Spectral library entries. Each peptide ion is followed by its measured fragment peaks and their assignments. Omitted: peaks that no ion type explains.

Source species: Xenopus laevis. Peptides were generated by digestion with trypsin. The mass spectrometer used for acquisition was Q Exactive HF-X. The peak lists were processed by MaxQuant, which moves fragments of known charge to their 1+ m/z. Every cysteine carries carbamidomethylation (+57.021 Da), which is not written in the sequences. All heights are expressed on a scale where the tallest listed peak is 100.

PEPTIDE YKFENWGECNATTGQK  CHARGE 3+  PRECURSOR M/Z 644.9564
101.0711 17 imm(Q)
102.0550 2 imm(E)
129.1022 5 y1-H2O
130.0862 2 y1-NH3
133.0428 6 imm(C(cam))
136.0754 2 imm(Y)
147.1126 6 y1
159.0915 2 imm(W)
292.1656 1 b2
332.1930 1 y3
422.2029 32 b3-NH3
433.2407 2 y4
534.2849 2 y5
605.3263 2 y6
664.3151 100 b5-H2O
719.3680 2 y7
879.3983 2 y8
Posterior probability: 0.99

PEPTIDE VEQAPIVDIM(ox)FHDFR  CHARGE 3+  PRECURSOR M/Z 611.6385
101.0713 50 imm(Q)
102.0552 16 imm(E)
110.0715 62 imm(H)
120.0810 29 imm(F)
175.1187 11 y1
201.1233 100 a2
229.1185 53 b2
282.1803 7 int API
310.2126 10 int PIV
311.1353 9 int EQA-H2O
322.1873 100 y2
329.1462 7 int EQA
357.1762 49 b3
376.1526 4 int DIM(ox)
425.2382 37 int PIVD
428.2124 8 b4
437.2139 10 y3
548.7468 8 y8++
574.2720 24 y4
721.3409 39 y5
804.3800 32 y6-CH4SO
868.3780 33 y6
917.4656 27 y7-CH4SO
981.4617 32 y7
1032.4904 52 y8-CH4SO
1096.4899 51 y8
1131.5536 77 y9-CH4SO
1195.5547 84 y9
1308.6393 19 y10
1341.6937 41 y11-CH4SO
1405.6926 56 y11
1586.7751 11 y13-H2O
Posterior probability: 0.99

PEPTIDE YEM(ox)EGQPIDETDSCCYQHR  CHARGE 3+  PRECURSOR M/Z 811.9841
110.0715 31 imm(H)
136.0756 33 imm(Y)
175.1193 14 y1
265.1187 24 a2
293.1138 9 b2
312.1782 9 y2
326.1713 8 int PID
334.1047 5 int M(ox)EG
440.1485 4 b3
440.2368 10 y3
462.1645 5 int M(ox)EGQ
671.2925 6 int PIDETD
735.7728 7 y11++
754.2733 4 b6
832.3333 9 y13-NH3++
896.3638 4 y14-NH3++
923.3634 5 y6
1010.3930 26 y7
1226.4658 10 y9
1355.5062 5 y10
1470.5347 36 y11
1680.6746 100 y13
Posterior probability: 0.99

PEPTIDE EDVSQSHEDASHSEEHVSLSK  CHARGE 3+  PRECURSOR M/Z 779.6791
102.0553 5 a1
110.0715 39 imm(H)
129.1023 13 y1-H2O
130.0862 8 y1-NH3
147.1128 18 y1
187.1078 5 int VS
216.0978 7 int SQ
216.1341 8 y2-H2O
217.0816 7 a2
225.0981 8 int SH
227.0661 17 b2-H2O
234.1450 30 y2
245.0769 51 b2
326.1340 4 b3-H2O
344.1460 10 b3
347.2279 8 y3
354.1385 3 int SHE
413.1661 9 b4-H2O
431.1773 4 b4
434.2612 29 y4
469.1689 2 int SHED
483.1818 3 int HSEE
533.3288 8 y5
620.3016 6 y11++
628.2546 2 b6-H2O
646.2652 2 b6
661.7662 3 b12++
670.3881 8 y6
783.3268 4 b7
799.4307 5 y7
825.3212 6 b15-H2O++
834.3243 4 b15++
837.3759 3 y15-H2O++
928.4763 10 y8
943.8830 2 b17-NH3++
952.3956 3 b17++
1009.3779 5 b9-H2O
1015.5033 39 y9
1027.3975 5 b9
1043.4495 2 b19-H2O++
1080.4163 2 b10-H2O
1134.5536 7 y10-H2O
1152.5645 17 y10
1167.4507 6 b11-H2O
1185.4657 5 b11
1310.6361 9 y12
1425.6606 3 y13
1554.7068 15 y14
1691.7657 33 y15
1760.7765 11 y16-H2O
1776.7063 10 a16
1778.7899 60 y16
1786.6893 13 b16-H2O
1804.6982 14 b16
1889.8317 17 y17-NH3
1906.8389 8 y17
1972.7867 12 b18-H2O
1975.8756 10 y18-H2O
1990.8057 8 b18
1993.8804 100 y18
2074.9453 11 y19-H2O
2092.9539 40 y19
2207.9819 9 y20
2337.0154 82 precursor
Posterior probability: 0.99

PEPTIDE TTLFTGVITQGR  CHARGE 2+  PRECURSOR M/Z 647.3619
101.0712 2 imm(Q)
120.0810 20 imm(F)
129.1023 4 int GV-CO
157.0973 6 int GV
158.0924 2 y1-NH3
159.0764 2 int TG
175.1078 14 a2
175.1190 14 y1
185.0921 35 b2-H2O
185.1650 7 int VI-CO
187.1443 3 int TL-CO
197.1286 2 int TL-H2O
203.1026 24 b2
213.1597 4 int VI
215.1391 6 int TL
221.1286 2 int FT-CO
230.1135 8 int TQ
232.1405 4 y2
233.1649 12 int LF-CO
249.1236 7 int FT
261.1594 6 int LF
298.1763 45 b3-H2O
316.1862 7 b3
344.1968 3 int TLF-H2O
360.1982 5 y3
362.2065 4 int TLF
461.2472 19 y4
537.3080 3 y10-H2O++
557.3049 2 y5-NH3
574.3306 31 y5
673.3987 15 y6
730.4204 74 y7
813.4551 3 y8-H2O
814.4413 7 y8-NH3
831.4675 100 y8
960.5278 13 y9-H2O
961.5131 2 y9-NH3
978.5366 78 y9
1073.6158 2 y10-H2O
1091.6208 32 y10
Posterior probability: 0.99

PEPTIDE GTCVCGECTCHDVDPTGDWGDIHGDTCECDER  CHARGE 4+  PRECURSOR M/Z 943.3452
110.0714 9 imm(H)
131.0814 6 a2
133.0429 23 imm(C(cam))
141.0659 3 b2-H2O
158.0923 5 y1-NH3
159.0764 5 b2
159.0914 1 imm(W)
175.1189 4 y1
232.1113 18 int CV-CO
251.1494 1 int IH
260.1056 7 int CV
262.0856 2 int TC
301.0960 28 b3-H2O
304.1612 29 y2
319.1066 20 b3
347.1016 2 int CGE
371.1543 3 int DPTG
390.1803 4 a4
400.1641 2 b4-H2O
418.1764 5 b4
420.1365 2 int CVC
467.1866 2 int HDVD
550.2097 1 a5
578.2042 1 b5
579.2171 3 y4
868.2879 2 y6
969.3382 9 y7
1084.3645 4 y8
1117.9230 8 y19++
1141.3853 36 y9
1278.4452 48 y10
1391.5287 25 y11
1506.5538 3 y12
1563.5753 9 y13
1651.5574 2 b14
1732.6415 1 y14-NH3
1749.6555 36 y14
1921.7014 9 y16
2022.7498 7 y17
2101.7930 9 y18-H2O
2119.8032 82 y18
2333.9031 5 y20
2448.9194 7 y21
2585.9861 8 y22
3007.0984 10 y25
3136.1282 2 y26
3175.1565 3 y27-H2O
3193.1528 45 y27
3335.1653 26 y28-H2O
3353.1851 100 y28
3452.2483 32 y29
3595.2603 2 y30-NH3
3612.2783 10 y30
Posterior probability: 0.99